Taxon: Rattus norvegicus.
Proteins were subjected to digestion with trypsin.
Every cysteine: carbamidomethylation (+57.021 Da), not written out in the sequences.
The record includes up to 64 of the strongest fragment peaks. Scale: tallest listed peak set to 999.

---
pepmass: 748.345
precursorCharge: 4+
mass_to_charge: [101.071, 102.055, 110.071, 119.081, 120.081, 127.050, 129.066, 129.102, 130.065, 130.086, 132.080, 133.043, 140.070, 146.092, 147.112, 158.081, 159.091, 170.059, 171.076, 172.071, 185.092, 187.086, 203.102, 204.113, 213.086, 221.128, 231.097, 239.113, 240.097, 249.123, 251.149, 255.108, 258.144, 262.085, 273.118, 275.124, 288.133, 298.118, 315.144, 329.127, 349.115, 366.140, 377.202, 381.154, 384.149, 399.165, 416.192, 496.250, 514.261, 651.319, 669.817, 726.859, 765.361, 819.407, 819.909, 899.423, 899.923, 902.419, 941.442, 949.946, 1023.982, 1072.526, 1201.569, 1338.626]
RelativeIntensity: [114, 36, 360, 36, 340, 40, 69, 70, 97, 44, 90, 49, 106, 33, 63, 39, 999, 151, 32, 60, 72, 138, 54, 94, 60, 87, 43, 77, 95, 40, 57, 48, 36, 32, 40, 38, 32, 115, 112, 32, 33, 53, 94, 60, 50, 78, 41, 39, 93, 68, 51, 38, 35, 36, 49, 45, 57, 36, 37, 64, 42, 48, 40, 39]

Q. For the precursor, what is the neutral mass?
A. The neutral mass is 2989.351 Da, from (m/z − 1.00728) × 4.

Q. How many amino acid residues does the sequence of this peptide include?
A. Residue count: 25.

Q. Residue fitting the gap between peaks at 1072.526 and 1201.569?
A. gap=129.043; residue=glutamate (E); residue mass=129.043

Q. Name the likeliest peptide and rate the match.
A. ETWQQGNTFTCSVLHEGLHNHHTEK
Assignment confidence: 0.99

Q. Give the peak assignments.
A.
- y1 +K, 147.112
- y3 +TE, 377.202
- y4 +H, 514.261
- y5 +H, 651.319
- y6 +N, 765.361
- y7 +H, 902.419
- y9 +GL, 1072.526
- y10 +E, 1201.569
- y11 +H, 1338.626
- y11++, 669.817
- y14++ +SVL, 819.407
- y15++ +C, 899.423
- y16++ +T, 949.946
- b2 +ET, 231.097
- y1-H2O, 129.102
- y1-NH3, 130.086
- y2-H2O, 258.144
- y4-H2O, 496.250
- y4-NH3++, 249.123
- y16-NH3++, 941.442
- b2-H2O, 213.086
- b3-H2O, 399.165
- a1, 102.055
- a2, 203.102
- int GN, 172.071
- int HT, 239.113
- int LH, 251.149
- int GNT-H2O, 255.108
- int TC, 262.085
- int GNT, 273.118
- int HH, 275.124
- int TW, 288.133
- int WQ, 315.144
- int TCS, 349.115
- int TWQ, 416.192
- Q immonium, 101.071
- H immonium, 110.071
- F immonium, 120.081
- C(cam) immonium, 133.043
- W immonium, 159.091
- y14++ 13C, 819.909
- y15++ 13C, 899.923

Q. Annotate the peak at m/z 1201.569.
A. The peak at m/z 1201.569 is assigned to y10, which represents the last 10 residues (EGLHNHHTEK), charge 1+.

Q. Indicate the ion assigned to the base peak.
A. At m/z 159.091: W immonium, corresponding to the immonium ion of tryptophan.